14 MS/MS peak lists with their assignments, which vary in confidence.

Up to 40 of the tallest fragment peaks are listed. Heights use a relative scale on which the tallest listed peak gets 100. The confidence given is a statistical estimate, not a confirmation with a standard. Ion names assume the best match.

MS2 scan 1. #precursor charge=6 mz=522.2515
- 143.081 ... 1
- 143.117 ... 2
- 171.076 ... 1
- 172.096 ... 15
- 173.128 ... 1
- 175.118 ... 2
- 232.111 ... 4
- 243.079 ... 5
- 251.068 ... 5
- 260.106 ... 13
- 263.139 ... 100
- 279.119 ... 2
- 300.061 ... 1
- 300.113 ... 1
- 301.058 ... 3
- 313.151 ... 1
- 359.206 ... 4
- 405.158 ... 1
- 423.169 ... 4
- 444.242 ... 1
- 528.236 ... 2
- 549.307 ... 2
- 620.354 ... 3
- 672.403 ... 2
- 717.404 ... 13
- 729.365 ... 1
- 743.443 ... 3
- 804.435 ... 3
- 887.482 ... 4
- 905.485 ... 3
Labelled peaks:
y1 175.118
b2-NH3 300.113
y7^2 444.242
b4 528.236
y7 887.482
Peptide: C[+57.0215]RPNTQGPTC[+57.0215]SEPARDHYLPDLHHLR selected as M+1, possible

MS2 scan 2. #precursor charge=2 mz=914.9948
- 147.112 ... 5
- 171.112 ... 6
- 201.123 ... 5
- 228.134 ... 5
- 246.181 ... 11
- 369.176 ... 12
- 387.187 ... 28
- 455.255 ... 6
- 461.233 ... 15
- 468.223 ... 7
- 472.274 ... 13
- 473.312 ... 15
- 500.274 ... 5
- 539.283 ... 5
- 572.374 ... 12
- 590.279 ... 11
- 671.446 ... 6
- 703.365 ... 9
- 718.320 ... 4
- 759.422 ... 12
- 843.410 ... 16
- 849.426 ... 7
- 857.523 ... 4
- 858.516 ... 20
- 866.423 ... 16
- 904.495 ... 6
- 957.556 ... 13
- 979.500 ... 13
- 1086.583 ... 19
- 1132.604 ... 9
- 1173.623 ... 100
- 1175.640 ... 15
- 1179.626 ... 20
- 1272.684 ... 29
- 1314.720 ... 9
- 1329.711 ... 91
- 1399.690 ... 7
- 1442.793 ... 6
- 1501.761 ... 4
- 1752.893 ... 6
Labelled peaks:
y1 147.112
b2 201.123
y2 246.181
b4-H2O 369.176
b4 387.187
a5 472.274
b5 500.274
b6-H2O 539.283
y6 671.446
y8 957.556
y10 1272.684
y11 1329.711
b12 1399.690
y12 1442.793
Peptide: SLDALGWEER[+0.9840]QLALVK, likely or SLDALGWEERQ[+0.9840]LALVK, unlikely

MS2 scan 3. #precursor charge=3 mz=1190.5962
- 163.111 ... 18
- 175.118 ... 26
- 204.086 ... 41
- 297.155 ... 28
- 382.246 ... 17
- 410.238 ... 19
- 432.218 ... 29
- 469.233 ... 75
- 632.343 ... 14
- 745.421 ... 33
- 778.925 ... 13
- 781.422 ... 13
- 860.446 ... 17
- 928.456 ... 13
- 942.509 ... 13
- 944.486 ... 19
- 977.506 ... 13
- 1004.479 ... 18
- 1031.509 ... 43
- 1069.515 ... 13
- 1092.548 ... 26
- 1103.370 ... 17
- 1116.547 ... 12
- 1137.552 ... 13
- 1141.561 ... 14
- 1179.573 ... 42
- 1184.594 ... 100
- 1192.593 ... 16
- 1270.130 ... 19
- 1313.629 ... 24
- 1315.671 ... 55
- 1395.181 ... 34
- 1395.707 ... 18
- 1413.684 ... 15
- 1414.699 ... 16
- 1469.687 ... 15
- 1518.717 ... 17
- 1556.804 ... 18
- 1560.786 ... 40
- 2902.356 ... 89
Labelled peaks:
b4 297.155
a5 382.246
b5 410.238
y4 432.218
y6 632.343
y7 745.421
y14^2 778.925
b8 781.422
y8 860.446
b9 944.486
b10 1031.509
precursor-NH3^3 1184.594
y12 1315.671
b28-NH3^2 1560.786
Peptide: GPAAIQKN[+0.9840]YSPYYNTIDDLKDQIVDLTVGNNK selected as M+1, likely or GPAAIQ[+0.9840]KNYSPYYNTIDDLKDQIVDLTVGNNK selected as M+1, unlikely

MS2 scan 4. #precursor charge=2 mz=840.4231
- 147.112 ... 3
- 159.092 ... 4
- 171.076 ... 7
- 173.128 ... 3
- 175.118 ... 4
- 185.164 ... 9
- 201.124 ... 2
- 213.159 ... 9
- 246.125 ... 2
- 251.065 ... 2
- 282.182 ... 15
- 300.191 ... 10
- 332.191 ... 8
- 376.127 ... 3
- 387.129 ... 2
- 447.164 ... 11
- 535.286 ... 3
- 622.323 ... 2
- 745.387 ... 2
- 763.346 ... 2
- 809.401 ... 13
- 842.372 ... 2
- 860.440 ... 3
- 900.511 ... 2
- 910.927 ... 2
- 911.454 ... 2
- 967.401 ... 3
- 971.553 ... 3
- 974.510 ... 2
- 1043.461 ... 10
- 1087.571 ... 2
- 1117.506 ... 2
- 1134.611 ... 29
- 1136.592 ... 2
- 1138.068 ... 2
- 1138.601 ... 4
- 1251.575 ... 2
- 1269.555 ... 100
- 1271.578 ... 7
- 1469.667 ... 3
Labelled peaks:
y1 147.112
y4 332.191
b3 376.127
b4 447.164
y9 900.511
y10 971.553
y11 1134.611
Peptide: C[+57.0215]SQAVYAAEK[+27.9949]VIGAGK, unlikely

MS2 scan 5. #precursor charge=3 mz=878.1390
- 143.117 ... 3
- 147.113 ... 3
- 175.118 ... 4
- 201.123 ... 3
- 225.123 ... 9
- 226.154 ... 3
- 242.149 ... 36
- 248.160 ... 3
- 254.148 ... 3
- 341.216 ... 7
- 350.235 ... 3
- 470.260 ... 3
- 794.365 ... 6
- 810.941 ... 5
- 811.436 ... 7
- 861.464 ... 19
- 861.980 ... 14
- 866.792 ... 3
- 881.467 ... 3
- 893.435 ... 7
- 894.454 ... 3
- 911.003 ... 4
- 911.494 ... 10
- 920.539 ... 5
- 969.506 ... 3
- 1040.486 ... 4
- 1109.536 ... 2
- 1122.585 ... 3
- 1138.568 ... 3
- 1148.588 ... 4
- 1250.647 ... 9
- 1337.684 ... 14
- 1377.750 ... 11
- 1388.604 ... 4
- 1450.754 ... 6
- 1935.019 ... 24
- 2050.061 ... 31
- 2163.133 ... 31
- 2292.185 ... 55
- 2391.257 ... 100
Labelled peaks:
Imm-K(ac) 143.117
y1 147.113
internal-VT 201.123
b2-NH3 225.123
b2 242.149
y2 248.160
b3 341.216
b4 470.260
y15^2 810.941
y15^2 M+1 811.436
y16^2 861.464
b8-NH3 894.454
y17^2 911.003
y8 920.539
y10 1122.585
y11 1250.647
y12 1337.684
y13 1450.754
y18 1935.019
y19 2050.061
y20 2163.133
y21 2292.185
y22 2391.257
Peptide: LQVELDNVTGLLSQSDSKSSK[+42.0106]LTK, possible or LQVELDNVTGLLSQSDSK[+42.0106]SSKLTK, possible

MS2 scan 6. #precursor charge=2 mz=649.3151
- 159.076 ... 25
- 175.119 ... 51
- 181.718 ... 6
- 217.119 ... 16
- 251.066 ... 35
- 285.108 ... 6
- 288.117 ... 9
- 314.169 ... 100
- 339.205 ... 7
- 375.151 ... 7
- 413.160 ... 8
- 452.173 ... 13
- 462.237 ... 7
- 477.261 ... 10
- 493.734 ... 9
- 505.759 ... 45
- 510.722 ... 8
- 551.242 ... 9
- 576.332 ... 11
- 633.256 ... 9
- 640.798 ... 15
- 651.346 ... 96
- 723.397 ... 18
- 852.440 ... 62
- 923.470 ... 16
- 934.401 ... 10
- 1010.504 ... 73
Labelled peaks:
b2 159.076
y1 175.119
b3 288.117
b4 375.151
y7^2 462.237
y3 477.261
y8^2 505.759
y4 576.332
precursor-NH3^2 640.798
y5 723.397
y6 852.440
y7 923.470
y8 1010.504
Peptide: TGESAEFVC[+57.0215]K[+14.0157]R, probable

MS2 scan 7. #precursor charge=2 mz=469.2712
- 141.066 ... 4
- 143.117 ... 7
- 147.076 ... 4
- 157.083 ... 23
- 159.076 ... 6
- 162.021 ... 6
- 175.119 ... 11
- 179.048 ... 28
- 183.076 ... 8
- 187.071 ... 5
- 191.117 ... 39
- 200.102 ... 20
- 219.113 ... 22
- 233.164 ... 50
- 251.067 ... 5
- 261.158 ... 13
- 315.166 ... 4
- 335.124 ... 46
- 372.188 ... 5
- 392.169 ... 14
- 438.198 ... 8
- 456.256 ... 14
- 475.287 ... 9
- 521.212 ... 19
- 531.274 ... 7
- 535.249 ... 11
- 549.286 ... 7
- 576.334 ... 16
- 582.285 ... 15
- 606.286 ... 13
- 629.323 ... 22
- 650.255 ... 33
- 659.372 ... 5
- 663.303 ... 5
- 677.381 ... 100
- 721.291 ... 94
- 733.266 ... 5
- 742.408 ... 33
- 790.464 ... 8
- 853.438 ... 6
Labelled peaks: no assignments
Peptide: no peptide assigned

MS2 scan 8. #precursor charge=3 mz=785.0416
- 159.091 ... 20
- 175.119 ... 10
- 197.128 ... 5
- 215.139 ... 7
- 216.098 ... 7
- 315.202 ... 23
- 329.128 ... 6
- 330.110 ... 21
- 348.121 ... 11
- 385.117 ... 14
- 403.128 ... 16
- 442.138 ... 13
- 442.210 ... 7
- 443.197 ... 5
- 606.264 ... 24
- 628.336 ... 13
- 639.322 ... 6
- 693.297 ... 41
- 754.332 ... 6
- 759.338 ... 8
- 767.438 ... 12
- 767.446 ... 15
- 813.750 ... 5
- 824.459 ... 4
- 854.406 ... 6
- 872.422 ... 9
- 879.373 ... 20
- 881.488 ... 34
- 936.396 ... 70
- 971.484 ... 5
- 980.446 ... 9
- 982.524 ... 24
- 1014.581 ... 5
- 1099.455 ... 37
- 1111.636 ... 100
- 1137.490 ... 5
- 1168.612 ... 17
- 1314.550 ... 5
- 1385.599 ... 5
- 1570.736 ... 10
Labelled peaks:
Imm-W 159.091
internal-TGG 216.098
y3 315.202
b4-H2O 385.117
b4 403.128
b5-H2O 442.138
y8 767.438
y9 824.459
y10 881.488
y11 982.524
y12 1168.612
Peptide: C[+39.9949]SATGSPTPTLEWTGGPGGQLPAK, unlikely

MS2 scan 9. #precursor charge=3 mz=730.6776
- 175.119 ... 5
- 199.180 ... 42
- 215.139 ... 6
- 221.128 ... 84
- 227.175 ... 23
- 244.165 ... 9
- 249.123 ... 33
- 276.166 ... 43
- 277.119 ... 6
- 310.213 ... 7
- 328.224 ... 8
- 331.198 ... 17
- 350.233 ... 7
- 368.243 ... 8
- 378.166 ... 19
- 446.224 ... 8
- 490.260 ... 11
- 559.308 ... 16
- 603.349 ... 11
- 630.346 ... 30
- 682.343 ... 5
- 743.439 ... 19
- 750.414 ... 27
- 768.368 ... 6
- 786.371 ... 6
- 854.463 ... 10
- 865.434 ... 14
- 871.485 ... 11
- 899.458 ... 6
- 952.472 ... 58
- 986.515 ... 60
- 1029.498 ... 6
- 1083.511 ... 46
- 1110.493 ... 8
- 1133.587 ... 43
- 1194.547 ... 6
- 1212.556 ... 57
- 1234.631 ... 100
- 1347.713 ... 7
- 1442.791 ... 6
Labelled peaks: no assignments
Peptide: not identified

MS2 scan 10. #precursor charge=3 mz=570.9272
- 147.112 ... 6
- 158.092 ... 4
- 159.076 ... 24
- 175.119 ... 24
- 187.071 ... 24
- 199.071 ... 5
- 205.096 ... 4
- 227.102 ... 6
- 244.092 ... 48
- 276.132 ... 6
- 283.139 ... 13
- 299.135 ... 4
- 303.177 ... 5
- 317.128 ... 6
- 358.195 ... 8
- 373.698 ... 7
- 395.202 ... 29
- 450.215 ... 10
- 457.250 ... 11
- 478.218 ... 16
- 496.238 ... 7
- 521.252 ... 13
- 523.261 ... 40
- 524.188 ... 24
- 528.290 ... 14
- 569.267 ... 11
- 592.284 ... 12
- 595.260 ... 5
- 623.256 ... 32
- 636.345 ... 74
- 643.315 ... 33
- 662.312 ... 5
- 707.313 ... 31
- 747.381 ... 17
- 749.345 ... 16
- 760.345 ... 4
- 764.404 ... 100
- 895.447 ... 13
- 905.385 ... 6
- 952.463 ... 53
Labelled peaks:
y1-NH3 158.092
y1 175.119
internal-PGQ 283.139
y3 303.177
y4 450.215
y5-CH4SO 457.250
y10^2 496.238
y5 521.252
b4 524.188
y6-CH4SO 528.290
y6 592.284
a5 595.260
b5 623.256
y7-CH4SO 643.315
y7 707.313
b8 905.385
Peptide: [+27.9949]-DWHGVPGQVDAAM[+15.9949]AGR, likely

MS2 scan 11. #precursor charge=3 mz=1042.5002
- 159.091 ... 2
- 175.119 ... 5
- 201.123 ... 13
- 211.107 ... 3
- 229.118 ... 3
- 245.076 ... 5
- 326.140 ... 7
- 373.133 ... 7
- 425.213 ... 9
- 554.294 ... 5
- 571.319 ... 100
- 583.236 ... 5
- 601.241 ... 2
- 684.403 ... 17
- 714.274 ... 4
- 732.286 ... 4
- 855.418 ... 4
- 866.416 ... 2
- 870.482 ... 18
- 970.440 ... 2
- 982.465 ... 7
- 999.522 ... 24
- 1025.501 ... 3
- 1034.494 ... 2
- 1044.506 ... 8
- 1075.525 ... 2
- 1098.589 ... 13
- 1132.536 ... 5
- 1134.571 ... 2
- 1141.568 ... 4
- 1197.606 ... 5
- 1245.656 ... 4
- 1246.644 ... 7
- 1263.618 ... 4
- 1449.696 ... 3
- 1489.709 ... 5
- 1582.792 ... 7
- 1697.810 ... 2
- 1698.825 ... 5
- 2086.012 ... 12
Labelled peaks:
Imm-W 159.091
a2 201.123
b2-H2O 211.107
b2 229.118
internal-DE 245.076
internal-DEQ 373.133
internal-PNNV 425.213
y5-NH3 554.294
y5 571.319
b5-H2O 583.236
b5 601.241
y6 684.403
b6-H2O 714.274
b6 732.286
y7 870.482
y8 999.522
y17-H2O^2 1025.501
y18-NH3^2 1075.525
y9 1098.589
y20^2 1197.606
y10 1245.656
y25-H2O^2 1489.709
y13 1582.792
y14 1697.810
Peptide: EVDEQMLNVQNKN[+0.9840]SSYFVEWIPNNVK, likely or EVDEQMLNVQN[+0.9840]KNSSYFVEWIPNNVK, unlikely

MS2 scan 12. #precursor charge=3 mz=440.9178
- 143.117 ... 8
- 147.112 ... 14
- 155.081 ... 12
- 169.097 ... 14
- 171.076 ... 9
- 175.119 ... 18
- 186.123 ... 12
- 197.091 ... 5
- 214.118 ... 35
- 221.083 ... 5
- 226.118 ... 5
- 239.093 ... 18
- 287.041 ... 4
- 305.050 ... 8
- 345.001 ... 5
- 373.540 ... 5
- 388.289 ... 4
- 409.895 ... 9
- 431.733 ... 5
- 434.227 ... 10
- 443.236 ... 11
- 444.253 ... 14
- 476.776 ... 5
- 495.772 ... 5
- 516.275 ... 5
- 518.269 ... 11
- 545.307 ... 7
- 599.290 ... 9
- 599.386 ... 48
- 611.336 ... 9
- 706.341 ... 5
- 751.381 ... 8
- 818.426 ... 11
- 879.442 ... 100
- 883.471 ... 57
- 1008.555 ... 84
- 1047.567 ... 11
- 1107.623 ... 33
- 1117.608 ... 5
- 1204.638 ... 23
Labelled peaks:
y1 147.112
a2 186.123
b2-NH3 197.091
b2 214.118
y3 388.289
y10-H2O^2 495.772
y11-H2O^2 545.307
y5 599.386
y12^2 611.336
y10 1008.555
y11 1107.623
y12-NH3 1204.638
Peptide: VNVGAGSHPNK[+14.0157]VK, probable

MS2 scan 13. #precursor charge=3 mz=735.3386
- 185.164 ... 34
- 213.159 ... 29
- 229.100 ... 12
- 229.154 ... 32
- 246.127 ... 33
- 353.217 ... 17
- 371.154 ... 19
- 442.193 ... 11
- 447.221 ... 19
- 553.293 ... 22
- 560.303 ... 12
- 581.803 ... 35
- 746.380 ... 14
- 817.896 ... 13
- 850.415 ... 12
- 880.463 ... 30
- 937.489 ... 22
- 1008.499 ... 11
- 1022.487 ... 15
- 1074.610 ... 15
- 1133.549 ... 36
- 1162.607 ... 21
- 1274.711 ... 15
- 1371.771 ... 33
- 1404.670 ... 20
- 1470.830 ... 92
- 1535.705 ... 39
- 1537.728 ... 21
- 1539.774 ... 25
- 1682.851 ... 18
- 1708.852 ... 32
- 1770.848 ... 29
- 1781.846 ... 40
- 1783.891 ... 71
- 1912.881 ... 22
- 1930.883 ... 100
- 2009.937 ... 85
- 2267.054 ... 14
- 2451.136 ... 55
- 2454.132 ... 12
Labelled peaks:
a2 246.127
y14^2 850.415
y17^2 1022.487
y13 1539.774
y15 1770.848
y16-H2O 1912.881
y16 1930.883
Peptide: C[+57.0215]LC[+57.0215]AC[+57.0215]PFK[+14.0157]FEGIAC[+57.0215]EISK, unlikely or C[+57.0215]LC[+57.0215]AC[+57.0215]PFKFE[+14.0157]GIAC[+57.0215]EISK, unlikely or C[+57.0215]LC[+57.0215]AC[+57.0215]PFKFEGIAC[+57.0215]E[+14.0157]ISK, unlikely

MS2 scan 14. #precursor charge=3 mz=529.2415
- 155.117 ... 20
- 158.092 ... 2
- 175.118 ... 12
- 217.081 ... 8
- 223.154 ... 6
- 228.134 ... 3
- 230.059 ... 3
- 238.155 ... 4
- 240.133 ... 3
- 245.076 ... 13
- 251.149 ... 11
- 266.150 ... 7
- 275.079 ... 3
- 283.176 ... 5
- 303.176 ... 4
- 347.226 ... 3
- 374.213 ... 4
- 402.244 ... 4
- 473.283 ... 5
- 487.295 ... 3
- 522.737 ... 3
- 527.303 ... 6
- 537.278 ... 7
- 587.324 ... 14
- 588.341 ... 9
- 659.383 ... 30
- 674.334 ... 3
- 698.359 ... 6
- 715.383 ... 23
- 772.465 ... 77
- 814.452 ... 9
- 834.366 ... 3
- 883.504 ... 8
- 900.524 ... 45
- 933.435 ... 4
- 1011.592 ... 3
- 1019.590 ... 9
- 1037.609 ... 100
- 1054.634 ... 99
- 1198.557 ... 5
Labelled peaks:
y1-NH3 158.092
y1 175.118
b2 275.079
y2 303.176
y3 374.213
y8-NH3^2 522.737
y4 537.278
y5 674.334
y6 834.366
y7 933.435
y9 1198.557
Peptide: C[+57.0215]NIHQVC[+57.0215]HYAQR, probable

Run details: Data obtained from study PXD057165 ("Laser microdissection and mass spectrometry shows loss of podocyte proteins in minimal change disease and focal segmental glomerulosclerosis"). Organism(s): Homo sapiens. The protease here was trypsin. Instrument of acquisition: Q Exactive.